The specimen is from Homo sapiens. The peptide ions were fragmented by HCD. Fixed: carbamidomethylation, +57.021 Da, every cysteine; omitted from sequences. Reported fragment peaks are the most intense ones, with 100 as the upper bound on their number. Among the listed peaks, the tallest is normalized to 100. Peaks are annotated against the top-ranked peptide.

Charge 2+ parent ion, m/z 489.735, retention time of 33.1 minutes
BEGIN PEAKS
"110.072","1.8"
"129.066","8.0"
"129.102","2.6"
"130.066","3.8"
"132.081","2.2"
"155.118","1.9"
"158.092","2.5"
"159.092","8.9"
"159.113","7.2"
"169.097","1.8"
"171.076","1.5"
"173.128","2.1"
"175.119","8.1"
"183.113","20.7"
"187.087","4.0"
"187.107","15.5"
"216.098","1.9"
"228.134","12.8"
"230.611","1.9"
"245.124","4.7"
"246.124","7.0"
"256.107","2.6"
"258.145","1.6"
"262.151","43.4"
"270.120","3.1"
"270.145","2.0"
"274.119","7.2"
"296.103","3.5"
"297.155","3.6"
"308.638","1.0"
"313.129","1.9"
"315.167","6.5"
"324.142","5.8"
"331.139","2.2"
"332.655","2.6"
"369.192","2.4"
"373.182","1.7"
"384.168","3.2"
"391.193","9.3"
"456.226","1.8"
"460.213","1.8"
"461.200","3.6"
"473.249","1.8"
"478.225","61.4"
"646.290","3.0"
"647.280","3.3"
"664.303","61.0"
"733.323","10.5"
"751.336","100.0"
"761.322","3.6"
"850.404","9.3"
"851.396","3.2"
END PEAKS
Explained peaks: 175.119 y1 +R; 262.151 y2 +S; 391.193 y3 +E; 478.225 y4 +S; 664.303 y5 +W; 332.655 y5++; 751.336 y6 +S; 850.404 y7 +V; 129.066 b2 +GA; 228.134 b3 +V; 315.167 b4 +S; 158.092 y1-NH3; 245.124 y2-NH3; 373.182 y3-H2O; 460.213 y4-H2O; 461.200 y4-NH3; 230.611 y4-H2O++; 646.290 y5-H2O; 647.280 y5-NH3; 324.142 y5-NH3++; 733.323 y6-H2O; 297.155 b4-H2O; 159.113 internal-VS-CO; 169.097 internal-VS-H2O; 187.107 internal-VS; 246.124 internal-SW-CO; 256.107 internal-SW-H2O; 258.145 internal-AVS; 274.119 internal-SW; 159.092 imm(W)
Peptide matches:
1. GAVSWSESR [99%]
Mods: none
Cleavages seen: 7 of 8
Protein match: Zinc finger protein 219 (ZNF219, Q9P2Y4)
Protein positions: 43-51
Neutral mass: 977.455 Da